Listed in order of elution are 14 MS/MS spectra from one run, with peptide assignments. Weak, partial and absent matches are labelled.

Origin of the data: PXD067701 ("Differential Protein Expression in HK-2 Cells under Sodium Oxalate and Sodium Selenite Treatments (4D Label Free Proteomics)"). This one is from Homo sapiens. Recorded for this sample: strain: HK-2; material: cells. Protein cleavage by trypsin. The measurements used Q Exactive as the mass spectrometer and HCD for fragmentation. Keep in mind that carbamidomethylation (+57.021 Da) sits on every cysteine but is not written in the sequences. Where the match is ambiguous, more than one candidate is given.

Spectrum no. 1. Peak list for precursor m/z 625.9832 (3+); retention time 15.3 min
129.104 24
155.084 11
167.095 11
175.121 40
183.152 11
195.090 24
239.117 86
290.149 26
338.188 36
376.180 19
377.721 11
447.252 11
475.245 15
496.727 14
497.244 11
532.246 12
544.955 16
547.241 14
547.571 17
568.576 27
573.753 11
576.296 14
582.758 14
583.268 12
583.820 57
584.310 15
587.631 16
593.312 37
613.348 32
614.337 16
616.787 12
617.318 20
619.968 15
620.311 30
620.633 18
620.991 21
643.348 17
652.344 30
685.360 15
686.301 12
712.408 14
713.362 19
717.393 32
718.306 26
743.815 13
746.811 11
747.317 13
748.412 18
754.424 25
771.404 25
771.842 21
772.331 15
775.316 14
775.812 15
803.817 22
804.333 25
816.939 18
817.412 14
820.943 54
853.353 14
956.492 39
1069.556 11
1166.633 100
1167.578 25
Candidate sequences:
1. DGAHERPGGDATVTISHR 50%
Measured neutral mass: 1874.928 Da
Peak annotations:
- 175.121: y1
- 573.753: b12-H2O(2+)
- 582.758: b12(2+)
- 587.631: y17(3+)
- 613.348: y5
- 619.968: parent-H2O(3+)
- 712.408: y6

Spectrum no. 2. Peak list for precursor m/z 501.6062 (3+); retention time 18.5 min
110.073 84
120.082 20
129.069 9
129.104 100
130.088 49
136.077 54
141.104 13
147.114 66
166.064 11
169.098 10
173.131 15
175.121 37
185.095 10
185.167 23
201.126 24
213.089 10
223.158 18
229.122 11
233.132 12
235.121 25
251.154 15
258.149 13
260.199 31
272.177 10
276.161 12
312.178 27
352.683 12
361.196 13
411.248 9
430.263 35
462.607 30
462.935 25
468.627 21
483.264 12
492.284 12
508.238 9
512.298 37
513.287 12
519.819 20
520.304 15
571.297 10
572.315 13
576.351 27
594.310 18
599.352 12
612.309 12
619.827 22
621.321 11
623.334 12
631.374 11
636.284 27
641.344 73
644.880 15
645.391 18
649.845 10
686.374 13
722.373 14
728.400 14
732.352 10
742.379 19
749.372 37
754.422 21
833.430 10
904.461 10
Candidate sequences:
1. GQGHGAQLLETVHR 99%
Modifications: none | Bonds covered: 7 of 13 | Measured neutral mass: 1501.797 Da | Order taken from the database: G1-Q7
Peak annotations:
- 110.073: imm. H
- 175.121: y1
- 312.178: y2
- 411.248: y3
- 512.298: y4
- 623.334: y5-H2O
- 636.284: b7
- 641.344: y5
- 732.352: b8-NH3
- 749.372: b8
- 754.422: y6

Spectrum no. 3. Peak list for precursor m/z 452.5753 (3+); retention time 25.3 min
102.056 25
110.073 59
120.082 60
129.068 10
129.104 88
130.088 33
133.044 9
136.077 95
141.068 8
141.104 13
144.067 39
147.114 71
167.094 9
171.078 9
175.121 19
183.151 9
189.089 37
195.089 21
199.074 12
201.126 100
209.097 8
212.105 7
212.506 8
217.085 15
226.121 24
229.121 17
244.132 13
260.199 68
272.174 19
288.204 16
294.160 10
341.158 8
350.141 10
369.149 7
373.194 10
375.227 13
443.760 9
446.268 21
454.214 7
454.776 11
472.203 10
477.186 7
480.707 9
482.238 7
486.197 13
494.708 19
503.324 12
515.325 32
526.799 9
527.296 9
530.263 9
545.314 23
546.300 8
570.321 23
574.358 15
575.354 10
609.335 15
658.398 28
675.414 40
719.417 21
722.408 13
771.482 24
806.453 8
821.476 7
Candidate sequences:
1. DTSSGHLIQELR 99%
Modifications: none | Bonds covered: 8 of 11 | Measured neutral mass: 1354.704 Da | Order taken from the database: D1-T2, S4-G5, Q9-E10
Peak annotations:
- 102.056: imm. E
- 110.073: imm. H
- 175.121: y1
- 189.089: a2
- 199.074: b2-H2O
- 217.085: b2
- 288.204: y2
- 446.268: y7-NH3(2+)
- 454.776: y7(2+)
- 526.799: y9(2+)
- 527.296: y4-H2O
- 545.314: y4
- 570.321: y10(2+)
- 658.398: y5
- 771.482: y6

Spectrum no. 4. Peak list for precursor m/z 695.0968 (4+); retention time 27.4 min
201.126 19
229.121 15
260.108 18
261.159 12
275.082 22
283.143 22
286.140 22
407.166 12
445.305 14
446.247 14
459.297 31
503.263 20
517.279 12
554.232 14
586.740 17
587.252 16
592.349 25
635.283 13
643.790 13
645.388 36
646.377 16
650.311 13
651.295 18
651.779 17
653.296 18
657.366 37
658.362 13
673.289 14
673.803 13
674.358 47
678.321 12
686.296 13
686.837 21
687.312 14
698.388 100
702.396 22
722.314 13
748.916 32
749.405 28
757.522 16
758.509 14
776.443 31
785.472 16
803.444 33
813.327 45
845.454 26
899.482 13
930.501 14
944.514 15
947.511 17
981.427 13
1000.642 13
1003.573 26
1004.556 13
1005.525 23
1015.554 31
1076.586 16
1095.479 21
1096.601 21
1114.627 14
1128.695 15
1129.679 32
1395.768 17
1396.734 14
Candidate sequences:
1. ETHGEVCPANWTPDSPTIKPSPAASK 90%
Modifications: only the fixed ones | Bonds covered: 10 of 25 | Measured neutral mass: 2776.358 Da | Order taken from the database: E1-E5, P8-A9, P13-D14, S15-I18, P20-K26
Peak annotations:
- 283.143: internal PAN
- 407.166: b7(2+)
- 554.232: b5
- 592.349: y12(2+)
- 635.283: b6-H2O
- 653.296: b6
- 657.366: y7
- 698.388: y14(2+)
- 748.916: y15(2+)
- 785.472: y8
- 813.327: b7
- 981.427: b9
- 1095.479: b10
- 1395.768: y14

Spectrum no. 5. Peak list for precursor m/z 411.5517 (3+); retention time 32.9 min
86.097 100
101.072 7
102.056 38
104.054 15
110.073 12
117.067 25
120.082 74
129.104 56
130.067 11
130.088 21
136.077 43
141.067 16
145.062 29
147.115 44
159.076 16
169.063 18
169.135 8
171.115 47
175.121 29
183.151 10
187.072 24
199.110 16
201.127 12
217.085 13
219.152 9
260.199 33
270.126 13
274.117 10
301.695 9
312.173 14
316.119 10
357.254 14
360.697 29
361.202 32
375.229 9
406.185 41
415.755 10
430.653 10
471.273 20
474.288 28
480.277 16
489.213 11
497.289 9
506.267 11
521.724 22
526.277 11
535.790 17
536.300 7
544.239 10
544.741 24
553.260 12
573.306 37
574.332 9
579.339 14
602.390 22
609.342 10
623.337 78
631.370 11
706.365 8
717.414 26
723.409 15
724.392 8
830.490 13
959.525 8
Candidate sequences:
1. SGEELDKLWR 99%
Modifications: none | Bonds covered: 9 of 9 | Measured neutral mass: 1231.633 Da | Order taken from the database: none
Peak annotations:
- 86.097: imm. L/I
- 102.056: imm. E
- 117.067: a2
- 145.062: b2
- 175.121: y1
- 301.695: y4(2+)
- 316.119: internal GEE
- 361.202: y2
- 415.755: y6(2+)
- 471.273: y7-H2O(2+)
- 474.288: y3
- 480.277: y7(2+)
- 535.790: y8-H2O(2+)
- 573.306: y9(2+)
- 602.390: y4
- 717.414: y5
- 830.490: y6

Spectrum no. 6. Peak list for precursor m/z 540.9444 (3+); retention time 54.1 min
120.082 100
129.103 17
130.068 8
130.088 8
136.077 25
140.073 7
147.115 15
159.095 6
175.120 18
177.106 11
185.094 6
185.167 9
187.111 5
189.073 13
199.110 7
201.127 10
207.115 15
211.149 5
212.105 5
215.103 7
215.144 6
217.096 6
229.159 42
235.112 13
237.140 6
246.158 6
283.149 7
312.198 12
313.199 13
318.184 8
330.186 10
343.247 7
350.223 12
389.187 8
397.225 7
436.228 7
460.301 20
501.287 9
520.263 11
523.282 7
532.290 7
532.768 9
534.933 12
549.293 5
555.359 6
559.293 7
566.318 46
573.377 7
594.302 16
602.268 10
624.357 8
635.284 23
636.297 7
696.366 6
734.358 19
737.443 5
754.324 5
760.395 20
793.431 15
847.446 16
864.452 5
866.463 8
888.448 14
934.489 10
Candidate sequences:
1. QTGFADIQGHPFFR 80%
Measured neutral mass: 1619.811 Da
Peak annotations:
- 120.082: imm. F
- 175.120: y1
- 212.105: b2-H2O
- 534.933: parent-H2O(3+)
- 549.293: y4-NH3
- 566.318: y4
- 594.302: y10(2+)
- 602.268: b6-H2O
- 760.395: y6
- 888.448: y7

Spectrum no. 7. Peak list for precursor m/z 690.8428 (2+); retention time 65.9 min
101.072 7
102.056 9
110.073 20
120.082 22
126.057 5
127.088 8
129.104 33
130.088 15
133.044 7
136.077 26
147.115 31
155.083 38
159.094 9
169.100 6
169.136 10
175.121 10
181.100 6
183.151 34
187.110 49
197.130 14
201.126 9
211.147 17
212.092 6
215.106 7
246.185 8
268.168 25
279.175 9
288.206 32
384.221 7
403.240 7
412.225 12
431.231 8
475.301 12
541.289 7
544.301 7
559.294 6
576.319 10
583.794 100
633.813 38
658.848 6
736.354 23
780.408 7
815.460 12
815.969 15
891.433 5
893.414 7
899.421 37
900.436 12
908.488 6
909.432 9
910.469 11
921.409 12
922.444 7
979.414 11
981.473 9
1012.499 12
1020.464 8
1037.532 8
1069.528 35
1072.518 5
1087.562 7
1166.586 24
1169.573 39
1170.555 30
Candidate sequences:
1. DVPGLYCSGWVK 99%
Modifications: only the fixed ones | Bonds covered: 8 of 11 | Measured neutral mass: 1379.671 Da | Order taken from the database: D1-V2, S8-W10
Peak annotations:
- 129.104: y1-H2O
- 130.088: y1-NH3
- 133.044: imm. C(cam)
- 136.077: imm. Y
- 147.115: y1
- 159.094: imm. W
- 187.110: a2
- 215.106: b2
- 246.185: y2
- 268.168: internal PGL
- 431.231: internal PGLY
- 559.294: y5-NH3
- 576.319: y5
- 583.794: y10(2+)
- 736.354: y6
- 899.421: y7
- 1012.499: y8
- 1069.528: y9
- 1166.586: y10

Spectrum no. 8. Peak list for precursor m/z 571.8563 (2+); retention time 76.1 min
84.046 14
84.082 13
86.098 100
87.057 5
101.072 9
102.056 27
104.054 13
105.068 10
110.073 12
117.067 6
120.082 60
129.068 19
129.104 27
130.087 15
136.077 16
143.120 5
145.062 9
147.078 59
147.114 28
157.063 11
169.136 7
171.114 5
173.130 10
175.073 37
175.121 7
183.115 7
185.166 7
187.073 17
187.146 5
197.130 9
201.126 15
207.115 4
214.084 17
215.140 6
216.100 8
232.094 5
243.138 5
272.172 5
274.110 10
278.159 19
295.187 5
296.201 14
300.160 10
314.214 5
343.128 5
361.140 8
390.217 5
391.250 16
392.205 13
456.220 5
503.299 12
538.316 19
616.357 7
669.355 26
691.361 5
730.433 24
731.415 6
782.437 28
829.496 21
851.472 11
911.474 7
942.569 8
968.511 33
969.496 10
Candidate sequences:
1. VTIVNILTNR 90%
Modifications: none | Bonds covered: 6 of 9 | Measured neutral mass: 1141.698 Da | Order taken from the database: V1-T2, N5-I6, T8-N9
Peak annotations:
- 86.098: imm. L/I
- 87.057: imm. N
- 173.130: a2
- 175.121: y1
- 183.115: b2-H2O
- 201.126: b2
- 296.201: b3-H2O
- 314.214: b3
- 390.217: y3
- 503.299: y4
- 730.433: y6
- 829.496: y7
- 942.569: y8

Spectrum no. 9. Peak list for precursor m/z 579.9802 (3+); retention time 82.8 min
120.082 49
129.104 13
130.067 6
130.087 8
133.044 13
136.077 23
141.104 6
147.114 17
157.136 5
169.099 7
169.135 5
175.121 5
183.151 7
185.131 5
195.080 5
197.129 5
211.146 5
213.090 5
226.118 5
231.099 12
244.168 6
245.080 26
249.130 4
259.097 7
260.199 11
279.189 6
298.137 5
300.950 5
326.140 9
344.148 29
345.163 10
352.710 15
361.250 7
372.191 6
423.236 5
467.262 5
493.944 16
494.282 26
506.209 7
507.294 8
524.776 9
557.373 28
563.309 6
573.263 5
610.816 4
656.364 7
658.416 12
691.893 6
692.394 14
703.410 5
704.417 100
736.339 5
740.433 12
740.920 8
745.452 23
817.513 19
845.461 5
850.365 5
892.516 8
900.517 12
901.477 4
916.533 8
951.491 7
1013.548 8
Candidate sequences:
1. EEPAGQILSHLSSELK 85%
Modifications: none | Bonds covered: 7 of 15 | Measured neutral mass: 1736.919 Da | Order taken from the database: G5-I7, L8-L11, S12-E14
Peak annotations:
- 129.104: y1-H2O
- 130.087: y1-NH3
- 147.114: y1
- 231.099: a2
- 259.097: b2
- 260.199: y2
- 507.294: y9(2+)
- 563.309: y5
- 656.364: y12(2+)
- 691.893: y13(2+)
- 740.433: y14(2+)
- 1013.548: y9

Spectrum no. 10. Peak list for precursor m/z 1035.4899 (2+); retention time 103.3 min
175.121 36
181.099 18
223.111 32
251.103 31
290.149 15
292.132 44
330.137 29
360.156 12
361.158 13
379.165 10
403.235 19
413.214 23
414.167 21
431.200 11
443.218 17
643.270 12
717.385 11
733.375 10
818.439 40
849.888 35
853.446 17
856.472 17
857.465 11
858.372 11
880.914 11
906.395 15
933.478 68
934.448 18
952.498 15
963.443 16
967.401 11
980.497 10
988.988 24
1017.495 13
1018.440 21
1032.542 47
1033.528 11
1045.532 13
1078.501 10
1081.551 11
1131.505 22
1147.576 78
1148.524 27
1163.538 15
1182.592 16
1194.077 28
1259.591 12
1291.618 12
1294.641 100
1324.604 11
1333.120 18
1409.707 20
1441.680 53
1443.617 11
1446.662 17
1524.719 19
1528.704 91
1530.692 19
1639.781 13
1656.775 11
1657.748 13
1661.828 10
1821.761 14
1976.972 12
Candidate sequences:
1. SYYQSFFDVDTSQVLDR 99%
Modifications: none | Bonds covered: 13 of 16 | Measured neutral mass: 2068.965 Da | Order taken from the database: S1-Y2, S12-V14
Peak annotations:
- 175.121: y1
- 223.111: a2
- 251.103: b2
- 290.149: y2
- 292.132: internal YQ
- 379.165: internal YQS
- 403.235: y3
- 414.167: b3
- 717.385: y6
- 818.439: y7
- 933.478: y8
- 1032.542: y9
- 1147.576: y10
- 1294.641: y11
- 1441.680: y12
- 1528.704: y13
- 1639.781: y14-NH3
- 1656.775: y14

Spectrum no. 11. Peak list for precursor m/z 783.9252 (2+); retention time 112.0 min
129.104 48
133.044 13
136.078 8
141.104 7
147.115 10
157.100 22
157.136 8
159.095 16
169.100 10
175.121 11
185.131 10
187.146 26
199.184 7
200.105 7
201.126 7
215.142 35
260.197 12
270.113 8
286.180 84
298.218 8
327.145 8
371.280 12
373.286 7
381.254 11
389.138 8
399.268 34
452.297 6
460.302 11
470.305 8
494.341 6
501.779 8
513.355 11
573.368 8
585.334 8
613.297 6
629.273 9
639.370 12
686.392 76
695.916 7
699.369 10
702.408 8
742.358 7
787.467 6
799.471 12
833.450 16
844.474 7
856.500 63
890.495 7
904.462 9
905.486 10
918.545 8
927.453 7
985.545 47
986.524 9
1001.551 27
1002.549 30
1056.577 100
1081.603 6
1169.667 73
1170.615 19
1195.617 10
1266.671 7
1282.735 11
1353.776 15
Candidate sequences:
1. GAATANYMEVVSLLK 85%
Modifications: none | Bonds covered: 8 of 14 | Measured neutral mass: 1565.836 Da | Order taken from the database: G1-A3, M8-S12
Peak annotations:
- 129.104: y1-H2O
- 136.078: imm. Y
- 147.115: y1
- 200.105: b3
- 260.197: y2
- 373.286: y3
- 918.545: y8
- 1081.603: y9
- 1195.617: y10
- 1266.671: y11

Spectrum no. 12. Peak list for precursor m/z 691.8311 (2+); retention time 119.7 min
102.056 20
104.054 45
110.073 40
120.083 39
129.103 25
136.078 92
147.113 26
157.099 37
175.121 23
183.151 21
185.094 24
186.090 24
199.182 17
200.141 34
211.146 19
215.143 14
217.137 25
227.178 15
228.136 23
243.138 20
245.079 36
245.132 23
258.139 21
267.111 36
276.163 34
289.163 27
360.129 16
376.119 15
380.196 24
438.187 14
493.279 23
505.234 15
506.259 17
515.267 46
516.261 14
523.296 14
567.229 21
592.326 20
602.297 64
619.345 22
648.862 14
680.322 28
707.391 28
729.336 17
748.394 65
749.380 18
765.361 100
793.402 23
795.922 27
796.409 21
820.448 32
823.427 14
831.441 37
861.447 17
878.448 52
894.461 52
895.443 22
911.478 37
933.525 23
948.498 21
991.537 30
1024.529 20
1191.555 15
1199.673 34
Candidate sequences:
1. EDMLTLLECMK 90%
Modifications: only the fixed ones | Bonds covered: 8 of 10 | Measured neutral mass: 1381.648 Da | Order taken from the database: E1-D2, C9-M10
Peak annotations:
- 102.056: a1
- 104.054: imm. M
- 129.103: y1-H2O
- 147.113: y1
- 245.079: b2
- 376.119: b3
- 438.187: y3
- 567.229: y4
- 680.322: y5
- 793.402: y6
- 894.461: y7

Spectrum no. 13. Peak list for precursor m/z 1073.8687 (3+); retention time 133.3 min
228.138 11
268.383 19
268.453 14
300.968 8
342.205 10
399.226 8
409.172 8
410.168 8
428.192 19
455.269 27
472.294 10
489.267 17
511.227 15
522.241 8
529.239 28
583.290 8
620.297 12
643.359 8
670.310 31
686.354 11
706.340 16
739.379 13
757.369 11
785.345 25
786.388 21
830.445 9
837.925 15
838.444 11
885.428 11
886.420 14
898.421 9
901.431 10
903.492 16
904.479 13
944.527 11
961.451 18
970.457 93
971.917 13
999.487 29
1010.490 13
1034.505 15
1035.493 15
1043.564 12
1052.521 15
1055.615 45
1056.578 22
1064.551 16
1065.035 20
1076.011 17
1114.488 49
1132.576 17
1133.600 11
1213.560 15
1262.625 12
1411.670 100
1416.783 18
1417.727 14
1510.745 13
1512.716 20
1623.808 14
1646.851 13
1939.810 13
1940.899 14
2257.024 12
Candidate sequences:
1. QVLTSSFASMP[Oxidation]LPGSGETPTVDTIDSYMNR picked at isotope +2 80%
2. QVLTSSFASM[Oxidation]PLPGSGETPTVDTIDSYMNR picked at isotope +2 5%
The site of the modification is ambiguous.
Measured neutral mass: 3218.584 Da (M+2 peak)
Peak annotations, taking the likeliest candidate:
- 228.138: b2
- 670.310: y5
- 706.340: y12(2+)
- 785.345: y6
- 898.421: y7
- 961.451: y18-H2O(2+)
- 970.457: y18(2+)
- 999.487: y8
- 1034.505: b10-H2O
- 1035.493: b10-NH3
- 1052.521: b10
- 1114.488: y9
- 1213.560: y10
- 1411.670: y12
- 1512.716: y13

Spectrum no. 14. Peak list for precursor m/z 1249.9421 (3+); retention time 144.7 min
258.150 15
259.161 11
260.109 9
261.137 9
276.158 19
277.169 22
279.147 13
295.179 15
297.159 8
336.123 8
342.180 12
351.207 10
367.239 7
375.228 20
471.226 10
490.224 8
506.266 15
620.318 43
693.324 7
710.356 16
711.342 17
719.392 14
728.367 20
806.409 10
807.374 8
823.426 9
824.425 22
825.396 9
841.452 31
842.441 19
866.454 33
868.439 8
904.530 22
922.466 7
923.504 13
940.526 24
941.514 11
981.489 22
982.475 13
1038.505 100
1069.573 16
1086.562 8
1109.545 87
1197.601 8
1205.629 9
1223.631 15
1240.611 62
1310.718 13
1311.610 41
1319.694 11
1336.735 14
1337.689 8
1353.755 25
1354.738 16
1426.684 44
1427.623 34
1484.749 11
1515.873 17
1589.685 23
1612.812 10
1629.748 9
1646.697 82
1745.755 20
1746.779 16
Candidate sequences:
1. NAGVEGSLIVEK[Carbamyl]IMQSSSEVGYDAMAGDFVNMVEK 90%
Modifications: carbamylation on K12 | Bonds covered: 22 of 34 | Measured neutral mass: 3746.804 Da | Order taken from the database: N1-V4, G6-L8, K12-I13, S16-E19, Y22-D23, A24-M25, E34-K35
Peak annotations:
- 258.150: y2-H2O
- 260.109: internal MQ
- 276.158: y2
- 336.123: internal GYD
- 342.180: b4
- 375.228: y3
- 471.226: b5
- 506.266: y4
- 620.318: y5
- 710.356: b8-H2O
- 711.342: b8-NH3
- 719.392: y6
- 728.367: b8
- 823.426: b9-H2O
- 824.425: b9-NH3
- 841.452: b9
- 866.454: y7
- 923.504: b10-NH3
- 940.526: b10
- 981.489: y8
- 1038.505: y9
- 1069.573: b11
- 1109.545: y10
- 1223.631: b12-NH3
- 1311.610: y12
- 1336.735: b13-NH3
- 1353.755: b13
- 1484.749: b14
- 1589.685: y14
- 1612.812: b15
- 1646.697: y15
- 1745.755: y16